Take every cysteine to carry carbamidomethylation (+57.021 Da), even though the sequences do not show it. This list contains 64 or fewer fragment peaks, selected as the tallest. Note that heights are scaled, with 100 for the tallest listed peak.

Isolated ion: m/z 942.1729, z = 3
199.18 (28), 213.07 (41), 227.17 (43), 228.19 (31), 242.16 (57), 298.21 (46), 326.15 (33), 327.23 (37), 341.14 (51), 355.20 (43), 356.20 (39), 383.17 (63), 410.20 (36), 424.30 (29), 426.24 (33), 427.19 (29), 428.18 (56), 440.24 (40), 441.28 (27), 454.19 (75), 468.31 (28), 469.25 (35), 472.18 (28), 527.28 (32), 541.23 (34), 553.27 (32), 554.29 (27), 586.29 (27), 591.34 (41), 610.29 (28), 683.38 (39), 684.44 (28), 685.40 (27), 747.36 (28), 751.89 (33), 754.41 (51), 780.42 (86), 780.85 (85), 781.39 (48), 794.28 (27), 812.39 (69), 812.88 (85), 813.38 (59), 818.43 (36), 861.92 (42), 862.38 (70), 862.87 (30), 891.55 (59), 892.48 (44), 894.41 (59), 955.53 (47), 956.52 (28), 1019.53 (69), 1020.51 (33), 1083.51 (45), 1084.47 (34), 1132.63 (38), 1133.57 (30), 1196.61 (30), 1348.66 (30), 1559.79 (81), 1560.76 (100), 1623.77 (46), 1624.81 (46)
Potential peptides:
  ETIGAVGALLLYPDNTIQHAGVVLGM[+15.9949]R [0.90]
Mods: oxidation on M26
Chemical formula: C125H206N34O38S
Calculated monoisotopic mass: 2823.4953 Da
Explained intensity: 34%
Bond coverage: 10 of 26
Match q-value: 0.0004
From protein: Glycosyl transferase, family 2 (Tery_2707, Q111C8)
Organism: Trichodesmium erythraeum
Residues the ladder does not order: T2-A5, V6-L11, P13-T16, G21-V22, V23-R27
Fragment assignments: b2-H2O (213.07); b3-H2O (326.15); b4-H2O (383.17); b5-H2O (454.19); b5 (472.18); b6-H2O (553.27); y5 (591.34); b7-H2O (610.29); y7 (747.36); b9-H2O (794.28); y15²⁺ (812.88); y8 (818.43); b17-H2O²⁺ (862.38); y16²⁺ (894.41); y9 (955.53); y9 13C (956.52); y10 (1083.51); y10 13C (1084.47); y11 (1196.61); y26²⁺ (1348.66); y15 (1623.77); y15 13C (1624.81)

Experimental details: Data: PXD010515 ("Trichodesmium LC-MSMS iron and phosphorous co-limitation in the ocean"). The sample was obtained from Trichodesmium erythraeum IMS101. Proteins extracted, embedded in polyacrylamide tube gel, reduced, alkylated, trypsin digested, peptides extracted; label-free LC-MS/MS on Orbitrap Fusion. Sample details: strain: IMS101. Peptides were produced with trypsin as the protease. Spectrometer: Orbitrap Fusion. Low-resolution MS/MS; allow 0.5 m/z on fragment masses.